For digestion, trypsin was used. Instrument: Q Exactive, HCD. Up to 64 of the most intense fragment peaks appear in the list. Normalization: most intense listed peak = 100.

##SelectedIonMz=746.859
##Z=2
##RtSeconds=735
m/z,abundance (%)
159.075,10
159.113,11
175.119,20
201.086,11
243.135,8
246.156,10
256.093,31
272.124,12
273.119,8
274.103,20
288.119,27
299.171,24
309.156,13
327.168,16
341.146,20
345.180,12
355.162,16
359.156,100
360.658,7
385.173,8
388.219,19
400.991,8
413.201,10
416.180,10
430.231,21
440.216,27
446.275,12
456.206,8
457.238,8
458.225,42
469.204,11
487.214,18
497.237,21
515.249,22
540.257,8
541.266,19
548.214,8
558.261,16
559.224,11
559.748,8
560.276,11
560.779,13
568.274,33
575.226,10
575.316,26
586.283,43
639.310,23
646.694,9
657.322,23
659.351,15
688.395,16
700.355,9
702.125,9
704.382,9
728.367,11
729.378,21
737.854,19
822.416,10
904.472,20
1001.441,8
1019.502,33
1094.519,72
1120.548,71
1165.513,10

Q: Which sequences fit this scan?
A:
  EGSVTDSEIEGNKK [0.99]

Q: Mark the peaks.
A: y10 at 1120.548; y9 at 1019.502; b3-18 at 256.093; y5 at 575.316; b3 at 274.103; y8 at 904.472; p-18^2+ at 737.854; b4-18 at 355.162; y6 at 688.395; y10^2+ at 560.779; y4 at 446.275; a2 at 159.075; b5-18 at 456.206

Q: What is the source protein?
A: Isoflavone 2'-hydroxylase-like (LOC104242824, A0A1U7YBQ6, Nicotiana sylvestris), residues 272 to 285.